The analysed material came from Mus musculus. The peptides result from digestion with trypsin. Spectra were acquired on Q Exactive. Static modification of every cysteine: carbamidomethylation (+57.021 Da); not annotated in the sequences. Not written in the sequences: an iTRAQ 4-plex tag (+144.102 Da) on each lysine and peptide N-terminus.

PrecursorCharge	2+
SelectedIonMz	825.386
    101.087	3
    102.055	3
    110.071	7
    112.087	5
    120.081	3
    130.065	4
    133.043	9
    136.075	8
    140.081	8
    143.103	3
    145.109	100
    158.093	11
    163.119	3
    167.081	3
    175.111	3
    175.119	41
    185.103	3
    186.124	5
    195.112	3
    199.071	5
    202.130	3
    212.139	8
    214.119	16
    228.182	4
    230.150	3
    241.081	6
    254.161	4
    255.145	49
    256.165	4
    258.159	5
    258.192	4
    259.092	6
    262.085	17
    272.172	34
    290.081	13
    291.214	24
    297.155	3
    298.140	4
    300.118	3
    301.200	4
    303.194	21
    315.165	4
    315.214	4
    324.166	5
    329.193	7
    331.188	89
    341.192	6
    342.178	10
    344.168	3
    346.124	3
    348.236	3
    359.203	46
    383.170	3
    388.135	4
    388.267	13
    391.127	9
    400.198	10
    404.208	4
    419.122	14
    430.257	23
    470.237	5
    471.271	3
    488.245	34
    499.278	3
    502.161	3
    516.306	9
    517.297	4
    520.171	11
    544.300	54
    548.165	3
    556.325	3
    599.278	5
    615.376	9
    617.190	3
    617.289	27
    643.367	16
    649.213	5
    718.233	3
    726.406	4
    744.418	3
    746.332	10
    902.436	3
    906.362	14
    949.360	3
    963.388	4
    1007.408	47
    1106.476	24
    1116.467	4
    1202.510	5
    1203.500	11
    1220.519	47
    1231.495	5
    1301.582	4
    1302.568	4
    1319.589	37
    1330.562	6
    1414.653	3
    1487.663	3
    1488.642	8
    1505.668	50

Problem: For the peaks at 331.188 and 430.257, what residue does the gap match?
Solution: gap=99.069; residue=valine (V); residue mass=99.068

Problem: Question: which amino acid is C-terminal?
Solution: Arginine, symbol R.

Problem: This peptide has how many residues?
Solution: Length: 12 residues.

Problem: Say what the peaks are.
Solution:
175.119  y_1+ +R
272.172  y_2+ +P
359.203  y_3+ +S
488.245  y_4+ +E
617.289  y_5+ +E
746.332  y_6+ +E
906.362  y_7+ +C
1007.408  y_8+ +T
1106.476  y_9+ +V
1220.519  y_10+ +N
1319.589  y_11+ +V
331.188  b_1+ +W
430.257  b_2+ +V
544.300  b_3+ +N
643.367  b_4+ +V
744.418  b_5+ +T
158.093  y_1-NH3+
254.161  y_2-H2O+
255.145  y_2-NH3+
341.192  y_3-H2O+
342.178  y_3-NH3+
470.237  y_4-H2O+
599.278  y_5-H2O+
1202.510  y_10-H2O+
1203.500  y_10-NH3+
1301.582  y_11-H2O+
1302.568  y_11-NH3+
726.406  b_5-H2O+
303.194  a_1+
516.306  a_3+
615.376  a_4+
186.124  int(VN-CO)
214.119  int(VN)
241.081  int(EE-H2O)
259.092  int(EE)
262.085  int(TC)
290.081  int(CE)
297.155  int(NVT-H2O)
315.165  int(NVT)
346.124  int(EES)
388.135  int(EEE)
391.127  int(TCE)
419.122  int(CEE)
520.171  int(TCEE)
548.165  int(CEEE)
102.055  imm. E
112.087  imm. R-NH3
133.043  imm. C(cam)
145.109  intact tag

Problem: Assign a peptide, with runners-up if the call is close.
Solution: WVNVTCEEESPR - high

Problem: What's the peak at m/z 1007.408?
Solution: mz=1007.408; ion=y_8+; description=the last 8 residues (TCEEESPR), charge 1+

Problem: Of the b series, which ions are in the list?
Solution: b1, b2, b3, b4 and b5.